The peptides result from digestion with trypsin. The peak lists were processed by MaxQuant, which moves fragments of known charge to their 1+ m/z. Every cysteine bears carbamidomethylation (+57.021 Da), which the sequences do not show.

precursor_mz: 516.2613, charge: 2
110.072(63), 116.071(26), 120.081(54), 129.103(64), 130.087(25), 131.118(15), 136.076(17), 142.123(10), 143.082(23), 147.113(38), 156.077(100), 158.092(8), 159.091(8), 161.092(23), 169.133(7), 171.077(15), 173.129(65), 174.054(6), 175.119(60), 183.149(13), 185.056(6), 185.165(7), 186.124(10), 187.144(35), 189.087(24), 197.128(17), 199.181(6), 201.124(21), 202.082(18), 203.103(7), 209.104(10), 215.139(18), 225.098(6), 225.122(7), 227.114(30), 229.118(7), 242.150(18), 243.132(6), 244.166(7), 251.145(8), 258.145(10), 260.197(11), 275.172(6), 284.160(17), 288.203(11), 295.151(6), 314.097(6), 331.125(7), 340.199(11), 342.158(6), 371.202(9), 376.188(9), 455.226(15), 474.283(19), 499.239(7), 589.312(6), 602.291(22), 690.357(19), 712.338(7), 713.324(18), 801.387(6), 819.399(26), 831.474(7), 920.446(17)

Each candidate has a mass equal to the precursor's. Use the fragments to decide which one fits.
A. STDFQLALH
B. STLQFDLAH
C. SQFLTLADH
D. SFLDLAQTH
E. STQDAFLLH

B = STLQFDLAH. The matched b and y ions number 3 for A, 6 for B, 2 for C, 1 for D and 2 for E.

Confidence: 0.99
Ions assigned: 110.072 -> immonium H; 120.081 -> immonium F; 156.077 -> y1+; 161.092 -> a2+; 171.077 -> b2-H2O+; 189.087 -> b2+; 209.104 -> y2-H2O+; 227.114 -> y2+; 284.160 -> b3-H2O+; 340.199 -> y3+; 376.188 -> FDL internal; 455.226 -> y4+; 602.291 -> y5+; 712.338 -> y6-H2O+; 713.324 -> y6-NH3+